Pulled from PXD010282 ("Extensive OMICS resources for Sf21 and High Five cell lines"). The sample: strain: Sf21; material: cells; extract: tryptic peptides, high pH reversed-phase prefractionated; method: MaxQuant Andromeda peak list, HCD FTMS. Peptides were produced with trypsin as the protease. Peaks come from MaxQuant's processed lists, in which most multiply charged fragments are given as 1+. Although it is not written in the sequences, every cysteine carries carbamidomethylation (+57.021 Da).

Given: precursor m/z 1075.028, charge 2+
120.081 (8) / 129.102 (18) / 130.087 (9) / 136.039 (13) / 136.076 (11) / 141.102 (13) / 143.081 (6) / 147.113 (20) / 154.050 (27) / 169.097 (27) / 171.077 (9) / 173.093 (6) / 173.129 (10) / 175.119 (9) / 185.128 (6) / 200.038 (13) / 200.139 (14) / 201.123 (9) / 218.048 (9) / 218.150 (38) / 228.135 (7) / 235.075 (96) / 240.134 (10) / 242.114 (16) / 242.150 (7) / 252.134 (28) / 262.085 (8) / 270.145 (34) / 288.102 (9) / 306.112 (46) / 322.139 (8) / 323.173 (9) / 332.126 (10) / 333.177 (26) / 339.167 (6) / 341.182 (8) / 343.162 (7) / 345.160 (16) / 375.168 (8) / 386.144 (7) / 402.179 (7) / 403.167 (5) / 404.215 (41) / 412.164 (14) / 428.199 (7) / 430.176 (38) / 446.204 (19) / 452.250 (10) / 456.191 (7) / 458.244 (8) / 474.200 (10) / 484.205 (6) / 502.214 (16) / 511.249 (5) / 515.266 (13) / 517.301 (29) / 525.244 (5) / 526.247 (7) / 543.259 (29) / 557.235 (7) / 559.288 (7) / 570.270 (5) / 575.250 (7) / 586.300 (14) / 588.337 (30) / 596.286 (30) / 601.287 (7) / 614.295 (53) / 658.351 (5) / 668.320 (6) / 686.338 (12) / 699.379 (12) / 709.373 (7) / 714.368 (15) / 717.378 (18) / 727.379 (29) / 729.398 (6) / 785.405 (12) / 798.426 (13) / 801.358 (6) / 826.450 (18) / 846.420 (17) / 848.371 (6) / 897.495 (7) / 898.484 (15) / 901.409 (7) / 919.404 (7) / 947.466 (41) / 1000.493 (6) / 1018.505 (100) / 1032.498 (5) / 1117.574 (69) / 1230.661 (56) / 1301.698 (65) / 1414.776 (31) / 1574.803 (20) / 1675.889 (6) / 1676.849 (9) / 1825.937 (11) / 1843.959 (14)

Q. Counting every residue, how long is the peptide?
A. Peptide length = 21 residues.

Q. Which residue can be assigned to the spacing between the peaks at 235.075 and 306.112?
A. The separation is 71.037, consistent with alanine (A) at residue mass 71.037.

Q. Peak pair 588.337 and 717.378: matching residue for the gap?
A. Measured gap 129.041 versus residue mass 129.043: a match to glutamate (E).

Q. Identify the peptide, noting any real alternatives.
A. SM(ox)APATCLALVATEEALADAK [99%]

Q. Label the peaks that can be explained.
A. 147.113 y1+; 218.150 y2+; 333.177 y3+; 404.215 y4+; 517.301 y5+; 588.337 y6+; 717.378 y7+; 846.420 y8+; 947.466 y9+; 1018.505 y10+; 1117.574 y11+; 559.288 y11++; 1230.661 y12+; 1301.698 y13+; 1414.776 y14+; 1574.803 y15+; 1843.959 y18+; 235.075 b2+; 306.112 b3+; 403.167 b4+; 474.200 b5+; 575.250 b6+; 848.371 b8+; 919.404 b9+; 1032.498 b10+; 129.102 y1-H2O+; 130.087 y1-NH3+; 200.139 y2-H2O+; 201.123 y2-NH3+; 1000.493 y10-H2O+; 1825.937 y18-H2O+; 171.077 b2-CH4SO+; 242.114 b3-CH4SO+; 288.102 b3-H2O+; 339.167 b4-CH4SO+; 456.191 b5-H2O+; 511.249 b6-CH4SO+; 557.235 b6-H2O+; 375.168 a4+; 446.204 a5+; 141.102 int AP-CO; 169.097 int AP; 173.093 int AT; 185.128 int LA; 240.134 int APA; 252.134 int PAT-H2O; 262.085 int TC; 270.145 int PAT; 341.182 int APAT; 345.160 int CLA; 430.176 int PATC; 458.244 int CLAL; 543.259 int PATCL; 614.295 int PATCLA

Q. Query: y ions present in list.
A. y1, y2, y3, y4, y5, y6, y7, y8, y9, y10, y11, y12, y13, y14, y15 and y18.

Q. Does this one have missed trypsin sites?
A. None.